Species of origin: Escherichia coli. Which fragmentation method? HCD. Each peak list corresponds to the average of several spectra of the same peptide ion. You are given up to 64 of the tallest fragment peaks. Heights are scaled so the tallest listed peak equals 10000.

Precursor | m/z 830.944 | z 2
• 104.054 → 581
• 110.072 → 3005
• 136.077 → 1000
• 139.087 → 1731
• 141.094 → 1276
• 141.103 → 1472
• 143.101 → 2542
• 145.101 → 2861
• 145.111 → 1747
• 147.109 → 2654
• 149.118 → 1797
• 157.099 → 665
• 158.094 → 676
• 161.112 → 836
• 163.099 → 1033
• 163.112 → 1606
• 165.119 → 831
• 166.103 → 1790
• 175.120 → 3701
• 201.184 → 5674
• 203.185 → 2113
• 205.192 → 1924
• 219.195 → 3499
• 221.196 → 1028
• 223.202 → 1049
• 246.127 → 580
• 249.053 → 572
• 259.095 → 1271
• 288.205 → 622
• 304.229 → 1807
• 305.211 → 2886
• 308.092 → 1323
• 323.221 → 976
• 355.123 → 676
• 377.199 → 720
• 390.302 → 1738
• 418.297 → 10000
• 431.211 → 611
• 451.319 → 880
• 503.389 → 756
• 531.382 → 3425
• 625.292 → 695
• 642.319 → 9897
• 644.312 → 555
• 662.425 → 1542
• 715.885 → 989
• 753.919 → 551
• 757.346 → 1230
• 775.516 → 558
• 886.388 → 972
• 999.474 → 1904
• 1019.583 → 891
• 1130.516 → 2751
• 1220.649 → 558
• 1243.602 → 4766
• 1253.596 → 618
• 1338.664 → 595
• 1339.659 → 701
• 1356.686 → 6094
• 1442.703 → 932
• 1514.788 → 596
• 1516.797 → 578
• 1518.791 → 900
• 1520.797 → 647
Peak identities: y1 175.120 | y2 288.205 | y5 642.319 | y6 757.346 | y7 886.388 | y8 999.474 | y9 1130.516 | y10 1243.602 | b1 418.297 | b2 531.382 | b3 662.425 | b4 775.516 | b6 1019.583 | y1-NH3 158.094 | y3-NH3 431.211 | y5-NH3 625.292 | a1 390.302 | a2 503.389 | GHC(+57.02) internal 355.123 | imm M 104.054 | imm H 110.072 | tag ion 305.211
Proposed peptide: (+304.21)-LLMLEDGHC(+57.02)LR
How sure: 0.99
Intensity explained: 47%; Backbone bonds with an ion: 8 of 10; Species: Escherichia coli